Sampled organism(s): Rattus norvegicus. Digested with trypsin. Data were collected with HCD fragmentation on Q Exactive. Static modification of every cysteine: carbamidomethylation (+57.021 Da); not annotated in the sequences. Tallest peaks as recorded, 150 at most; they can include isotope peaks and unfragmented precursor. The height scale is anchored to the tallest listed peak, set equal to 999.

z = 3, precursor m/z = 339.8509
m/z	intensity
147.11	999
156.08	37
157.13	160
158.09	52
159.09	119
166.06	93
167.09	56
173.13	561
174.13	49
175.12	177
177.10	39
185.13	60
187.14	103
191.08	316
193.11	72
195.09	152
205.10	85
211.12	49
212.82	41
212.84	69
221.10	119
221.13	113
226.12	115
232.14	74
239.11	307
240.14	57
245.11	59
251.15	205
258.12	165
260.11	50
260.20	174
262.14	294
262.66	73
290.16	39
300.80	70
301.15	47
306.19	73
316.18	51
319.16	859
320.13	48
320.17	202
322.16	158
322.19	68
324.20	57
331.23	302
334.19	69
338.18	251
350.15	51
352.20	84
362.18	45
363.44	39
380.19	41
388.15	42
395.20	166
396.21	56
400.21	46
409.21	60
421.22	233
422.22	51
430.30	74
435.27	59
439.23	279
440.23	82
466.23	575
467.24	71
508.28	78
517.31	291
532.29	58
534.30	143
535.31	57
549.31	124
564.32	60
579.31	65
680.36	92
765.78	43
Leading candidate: SIHTLFGDK, probability 0.80 / SLHTLFGDK, probability 0.15
These differ only by I and L, which have the same mass.
Precursor neutral mass: 1016.531 Da
Assignments, taking the likeliest candidate: 147.11: y1, 173.13: a2, 174.13: a2 M+1, 205.10: internal-FG, 211.12: internal-HT-CO, 221.10: internal-HT-H2O, 239.11: internal-HT, 245.11: y2-NH3, 251.15: internal-IH, 262.14: y2, 290.16: y5++, 301.15: y3-H2O, 319.16: y3, 320.17: y3 M+1, 334.19: internal-IHT-H2O, 338.18: b3, 352.20: internal-IHT, 400.21: y7-H2O++, 409.21: y7++, 421.22: b4-H2O, 422.22: b4-H2O M+1, 439.23: b4, 440.23: b4 M+1, 466.23: y4, 467.24: y4 M+1, 534.30: b5-H2O, 535.31: b5-H2O M+1, 579.31: y5, 680.36: y6